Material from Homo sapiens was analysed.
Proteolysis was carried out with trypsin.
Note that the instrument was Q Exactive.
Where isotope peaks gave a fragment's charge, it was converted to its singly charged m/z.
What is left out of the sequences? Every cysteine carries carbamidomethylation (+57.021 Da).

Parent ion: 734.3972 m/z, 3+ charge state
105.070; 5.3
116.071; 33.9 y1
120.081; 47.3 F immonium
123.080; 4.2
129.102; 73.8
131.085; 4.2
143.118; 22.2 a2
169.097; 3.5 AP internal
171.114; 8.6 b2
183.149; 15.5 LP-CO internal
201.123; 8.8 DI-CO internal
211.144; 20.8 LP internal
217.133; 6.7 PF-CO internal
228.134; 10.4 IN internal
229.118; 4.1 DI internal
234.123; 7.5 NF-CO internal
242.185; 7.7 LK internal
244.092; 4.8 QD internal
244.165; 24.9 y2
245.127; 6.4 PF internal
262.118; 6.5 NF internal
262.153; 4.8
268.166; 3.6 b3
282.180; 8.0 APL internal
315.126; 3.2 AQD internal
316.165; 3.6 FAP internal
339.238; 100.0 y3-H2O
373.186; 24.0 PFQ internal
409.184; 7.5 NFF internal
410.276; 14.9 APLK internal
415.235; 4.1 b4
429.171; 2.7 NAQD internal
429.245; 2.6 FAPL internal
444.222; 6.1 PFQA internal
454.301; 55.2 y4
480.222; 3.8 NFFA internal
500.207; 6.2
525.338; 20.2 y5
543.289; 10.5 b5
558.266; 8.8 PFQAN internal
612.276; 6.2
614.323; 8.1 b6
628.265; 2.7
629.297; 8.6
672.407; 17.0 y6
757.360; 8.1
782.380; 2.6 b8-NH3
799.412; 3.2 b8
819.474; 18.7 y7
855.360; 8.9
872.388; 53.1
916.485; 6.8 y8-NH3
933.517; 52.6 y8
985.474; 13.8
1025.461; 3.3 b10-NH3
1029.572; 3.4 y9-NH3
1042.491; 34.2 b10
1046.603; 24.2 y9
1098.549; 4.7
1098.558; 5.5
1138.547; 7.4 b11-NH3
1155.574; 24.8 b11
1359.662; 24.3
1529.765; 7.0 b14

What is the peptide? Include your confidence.
GLPFQANAQDIINFFAPLKP - firm

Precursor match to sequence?
Calculated m/z 734.3966 implies an error of +0.8 ppm.

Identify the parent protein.
G-rich sequence factor 1 (GRSF1, Q12849), residues 407 to 426.

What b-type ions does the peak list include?
b2, b3, b4, b5, b6, b8, b10, b11 and b14.

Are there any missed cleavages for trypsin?
No, none.